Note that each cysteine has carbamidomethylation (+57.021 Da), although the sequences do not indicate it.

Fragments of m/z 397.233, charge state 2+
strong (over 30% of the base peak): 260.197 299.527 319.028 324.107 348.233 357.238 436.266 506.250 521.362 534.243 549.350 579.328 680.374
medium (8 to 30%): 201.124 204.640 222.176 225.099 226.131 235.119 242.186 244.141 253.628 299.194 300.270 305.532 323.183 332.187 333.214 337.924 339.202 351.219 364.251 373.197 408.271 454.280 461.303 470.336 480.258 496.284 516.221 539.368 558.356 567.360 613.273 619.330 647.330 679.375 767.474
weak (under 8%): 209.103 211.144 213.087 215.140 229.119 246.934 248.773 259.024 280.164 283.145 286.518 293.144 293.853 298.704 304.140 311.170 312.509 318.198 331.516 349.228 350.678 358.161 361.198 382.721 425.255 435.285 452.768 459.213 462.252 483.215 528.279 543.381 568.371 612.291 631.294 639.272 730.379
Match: ITVEEAK(+4)
Est. probability: 0.85
Runners-up: anything else (0.15)
Modified residues: a SILAC label on K7
Calculated mass: 792.4531 Da
Bond coverage: 5 of 6
Observed mass: 792.451 Da
Order not shown by the fragments: A6-K7
What each peak is:
215.140  b(2)
222.176  y(2)
333.214  y(3)-18
351.219  y(3)
462.252  y(4)-18
480.258  y(4)
579.328  y(5)
680.374  y(6)

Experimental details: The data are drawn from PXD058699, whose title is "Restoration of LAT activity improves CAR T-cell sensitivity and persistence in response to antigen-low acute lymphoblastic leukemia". The origin of the sample is Homo sapiens. Sample conditions: strain: Jurkat (CD22BBz CAR clone) co-incubated with NALM6; material: cells; time: 15 min co-incubation; extract: phosphopeptides (TiO2 and Fe-NTA enrichment); fraction: high pH fraction 5. Proteins were digested with trypsin. The spectra come from Q Exactive HF-X, and fragmentation was by HCD.